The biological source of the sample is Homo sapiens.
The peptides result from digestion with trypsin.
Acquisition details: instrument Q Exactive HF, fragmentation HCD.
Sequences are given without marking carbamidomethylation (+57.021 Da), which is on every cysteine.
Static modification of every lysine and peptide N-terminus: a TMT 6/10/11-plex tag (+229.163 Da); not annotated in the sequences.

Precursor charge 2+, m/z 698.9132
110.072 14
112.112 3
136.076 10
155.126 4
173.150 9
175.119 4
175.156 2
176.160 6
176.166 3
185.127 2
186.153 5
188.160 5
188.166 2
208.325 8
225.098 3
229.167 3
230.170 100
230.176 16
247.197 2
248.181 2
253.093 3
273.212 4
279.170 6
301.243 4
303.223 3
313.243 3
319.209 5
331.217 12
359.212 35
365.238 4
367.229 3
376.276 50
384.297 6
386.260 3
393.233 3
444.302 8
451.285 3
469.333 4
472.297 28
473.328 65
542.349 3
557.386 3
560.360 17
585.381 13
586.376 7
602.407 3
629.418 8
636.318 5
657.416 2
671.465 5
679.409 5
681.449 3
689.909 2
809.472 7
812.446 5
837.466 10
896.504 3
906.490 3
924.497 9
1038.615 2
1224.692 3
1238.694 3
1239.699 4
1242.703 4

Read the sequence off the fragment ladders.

The precursor's neutral mass is 1395.812 Da, given m/z 698.9132 and charge 2+.

From the C-terminus, the y series, with water plus one proton (19.018) as its origin:
y1 376.276: +357.258 = K(+229.16)
y2 473.328: +97.052 = P
y3 560.360: +87.032 = S
y5 812.446: +252.086 = a gap consistent with D + H
y7 1038.615: +226.169 = a gap consistent with L/I + L/I
From: last y ion; to: whole peptide (MH+); difference: 358.20 = E with the terminal +229.16

The b ladder begins at 1.007 (a proton) and is read from the N-terminus:
b1 359.212: +358.205 = E with the terminal +229.16
b2 472.297: +113.085 = L/I
b3 585.381: +113.084 = L/I
b5 837.466: +252.085 = a gap consistent with D + H
b6 924.497: +87.031 = S
Remaining mass between the last b ion and MH+ - H2O: 454.31 = a gap consistent with K(+229.16) + P

These steps get as far as ELL{252.085}SPK, leaving the gaps open. I and L are not distinguished.

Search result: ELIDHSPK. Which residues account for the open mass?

252.085: DH, 252.086 by calculation
The whole peptide comes to 1395.813 Da, against 1395.812 measured.

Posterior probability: 0.99
Annotation: 376.28 -> y(1) | 473.33 -> y(2) | 560.36 -> y(3) | 812.45 -> y(5) | 1038.62 -> y(7) | 359.21 -> b(1) | 472.30 -> b(2) | 585.38 -> b(3) | 837.47 -> b(5) | 924.50 -> b(6) | 542.35 -> y(3)-H2O | 679.41 -> y(4)-H2O | 906.49 -> b(6)-H2O | 331.22 -> a(1) | 444.30 -> a(2) | 557.39 -> a(3) | 809.47 -> a(5) | 896.50 -> a(6) | 689.91 -> parent-H2O++ | 225.10 -> internal HS | 253.09 -> internal DH | 110.07 -> imm. H | 230.17 -> whole tag